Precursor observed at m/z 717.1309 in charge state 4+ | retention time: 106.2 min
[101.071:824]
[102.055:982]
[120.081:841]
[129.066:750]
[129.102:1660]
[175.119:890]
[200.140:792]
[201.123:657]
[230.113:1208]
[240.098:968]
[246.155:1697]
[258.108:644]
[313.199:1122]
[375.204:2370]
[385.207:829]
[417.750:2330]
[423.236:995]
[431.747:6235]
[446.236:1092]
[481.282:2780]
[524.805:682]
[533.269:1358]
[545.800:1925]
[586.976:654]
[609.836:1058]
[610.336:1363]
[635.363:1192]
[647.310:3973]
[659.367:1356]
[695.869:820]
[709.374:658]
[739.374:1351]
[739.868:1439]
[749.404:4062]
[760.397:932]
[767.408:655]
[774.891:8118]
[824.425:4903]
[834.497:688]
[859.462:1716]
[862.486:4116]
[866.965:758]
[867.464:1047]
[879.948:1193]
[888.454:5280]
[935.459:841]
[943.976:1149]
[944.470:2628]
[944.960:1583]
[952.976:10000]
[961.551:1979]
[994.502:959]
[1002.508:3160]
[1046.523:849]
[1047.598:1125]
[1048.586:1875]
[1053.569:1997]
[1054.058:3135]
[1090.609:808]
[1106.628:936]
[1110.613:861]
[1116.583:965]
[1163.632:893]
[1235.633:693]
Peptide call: GVRPPQNLVEQVASRPYDVLNSAEAR
Est. probability: 0.99
Modifications: none; Share of listed intensity explained: 76%; Source protein: DUF1015 domain-containing protein (DWX27_20805, A0A412NXN6); Observed mass: 2864.494 Da; Residues whose order the peaks leave open: G1-R3, P4-Q6, S14-D18
Fragment assignments:
175.119,y1
246.155,y2
375.204,y3
446.236,y4
533.269,y5
647.310,y6
760.397,y7
859.462,y8
739.374,y13++
774.891,y14++
824.425,y15++
888.454,y16++
952.976,y17++
1002.508,y18++
313.199,b3
635.363,b6
749.404,b7
862.486,b8
431.747,b8++
961.551,b9
481.282,b9++
1090.609,b10
545.800,b10++
609.836,b11++
659.367,b12++
1053.569,b19++
879.948,y16-NH3++
943.976,y17-H2O++
944.470,y17-NH3++
423.236,b8-NH3++
129.102,a2
834.497,a8
230.113,internal-EQ-CO
240.098,internal-EQ-H2O
258.108,internal-EQ
101.071,imm Q
102.055,imm E
610.336,b11++ isotope

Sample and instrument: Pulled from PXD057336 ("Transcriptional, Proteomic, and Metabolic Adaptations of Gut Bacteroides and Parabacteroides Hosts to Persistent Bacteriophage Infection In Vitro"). Enzyme: trypsin. Instrument: Orbitrap Exploris 480; fragmentation: HCD.